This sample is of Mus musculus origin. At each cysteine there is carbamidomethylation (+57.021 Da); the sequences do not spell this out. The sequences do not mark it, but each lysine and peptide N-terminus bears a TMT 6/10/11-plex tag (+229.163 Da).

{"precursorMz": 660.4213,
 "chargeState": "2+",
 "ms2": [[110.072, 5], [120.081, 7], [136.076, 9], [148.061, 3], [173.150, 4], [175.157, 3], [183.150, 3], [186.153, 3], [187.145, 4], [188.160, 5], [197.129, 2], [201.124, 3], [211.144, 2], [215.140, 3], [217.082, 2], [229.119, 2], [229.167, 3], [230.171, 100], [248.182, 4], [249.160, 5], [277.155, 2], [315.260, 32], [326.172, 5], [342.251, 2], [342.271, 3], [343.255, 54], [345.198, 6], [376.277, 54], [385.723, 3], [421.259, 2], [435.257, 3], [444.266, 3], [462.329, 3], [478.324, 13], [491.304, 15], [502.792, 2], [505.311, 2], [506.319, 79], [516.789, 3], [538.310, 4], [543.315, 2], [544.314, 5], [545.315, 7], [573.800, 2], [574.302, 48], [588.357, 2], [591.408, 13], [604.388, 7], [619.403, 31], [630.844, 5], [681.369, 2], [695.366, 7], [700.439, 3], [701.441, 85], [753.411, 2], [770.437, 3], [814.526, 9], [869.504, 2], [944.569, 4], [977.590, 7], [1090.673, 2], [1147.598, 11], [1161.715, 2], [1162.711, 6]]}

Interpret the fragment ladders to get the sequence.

The precursor m/z of 660.4213 at charge 2+ translates to a neutral mass of 1318.828 Da.

y series (read from the C-terminus; start 19.018, water plus a proton):
y1 376.277: +357.259 = K(+229.16)
y2 491.304: +115.027 = tentatively D
y3 604.388: +113.084 = L/I
y4 701.441: +97.053 = P
y5 814.526: +113.085 = L/I
y6 977.590: +163.064 = Y
Subtracting the last y ion from MH+: 342.25 = L/I with the terminal +229.16

The b series is read from the N-terminus and starts from a proton (1.007):
b1 343.255: +342.248 = L/I with the terminal +229.16
b2 506.319: +163.064 = Y
b3 619.403: +113.084 = L/I
b? 944.569: +325.166 = a gap, not read here
The last b ion falls 357.26 short of MH+ minus water, which corresponds to K(+229.16)

Combined: LYLPL<gap 115.027>K. These steps give only the mass of each gap. Any L could be I.

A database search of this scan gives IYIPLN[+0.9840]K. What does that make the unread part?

- N[+0.9840]: calculated 115.027, observed 115.027
The whole peptide comes to 1318.827 Da, against 1318.828 measured.

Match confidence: 99%
Interpreted peaks:
136.076 imm. Y
183.150 int. IP-CO
201.124 int. LN[+0.9840]-CO
211.144 int. IP
229.119 int. LN[+0.9840]
230.171 tag ion
249.160 int. YI-CO
277.155 int. YI
315.260 a_1
326.172 int. PLN[+0.9840]
343.255 b_1
376.277 y_1
478.324 a_2
491.304 y_2
506.319 b_2
591.408 a_3
604.388 y_3
619.403 b_3
701.441 y_4
814.526 y_5
944.569 b_6
977.590 y_6